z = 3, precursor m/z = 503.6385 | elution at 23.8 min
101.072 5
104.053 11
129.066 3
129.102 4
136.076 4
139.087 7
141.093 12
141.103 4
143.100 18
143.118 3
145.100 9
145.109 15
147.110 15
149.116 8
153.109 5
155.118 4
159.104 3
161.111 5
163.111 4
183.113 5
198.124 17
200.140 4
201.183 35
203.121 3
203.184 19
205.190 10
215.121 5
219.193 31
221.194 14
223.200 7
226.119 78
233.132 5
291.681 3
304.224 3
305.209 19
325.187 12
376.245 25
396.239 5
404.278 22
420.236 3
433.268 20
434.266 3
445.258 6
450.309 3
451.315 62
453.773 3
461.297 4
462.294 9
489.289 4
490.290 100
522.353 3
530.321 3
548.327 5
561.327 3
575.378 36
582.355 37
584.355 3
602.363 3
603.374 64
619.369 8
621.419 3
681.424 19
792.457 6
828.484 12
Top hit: (itraq8)-AGGIPQVMK(itraq8)
Confidence: almost certain, 99%
Elemental formula: C53[13C]14H117N17[15N]2O17S
Theoretical neutral mass: 1507.9006 Da
Bond coverage: 7 of 8
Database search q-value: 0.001
Taxon: Microcystis aeruginosa
Order taken from the database: P5-Q6
Interpreted peaks: 451.315 [y1], 582.355 [y2], 291.681 [y2++], 681.424 [y3], 453.773 [y5++], 376.245 [b1], 433.268 [b2], 490.290 [b3], 603.374 [b4], 828.484 [b6], 792.457 [y4-NH3], 445.258 [y5-NH3++], 462.294 [a3], 575.378 [a4], 198.124 [PQ-CO internal], 226.119 [PQ internal], 325.187 [PQV internal], 101.072 [immonium Q], 104.053 [immonium M], 305.209 [cleaved tag]

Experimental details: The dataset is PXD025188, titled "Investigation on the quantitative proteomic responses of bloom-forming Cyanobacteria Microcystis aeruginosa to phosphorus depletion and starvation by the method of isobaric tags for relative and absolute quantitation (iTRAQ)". Sample: Microcystis aeruginosa. The study asks how phosphorus limitation changes the proteome of the bloom-forming cyanobacterium Microcystis aeruginosa FACHB-905 and its microcystin production. Cultures were grown for 7 days at 5.4, 0.054 or 0 mg/L phosphorus, and biological replicates were combined in one 8-plex iTRAQ experiment. The runs are the 15 SCX fractions of that single labelled mixture. Sample details: strain: FACHB-905; material: cells; medium: BG-11 with varied phosphorus; time: 7 days; mixed conditions: phosphorus 5.4 mg/L (2 replicates), 0.054 mg/L (3 replicates), 0 mg/L (3 replicates); fraction: SCX fraction 7. The proteins had been digested by trypsin. Note that the data were acquired on Q Exactive HF with HCD fragmentation.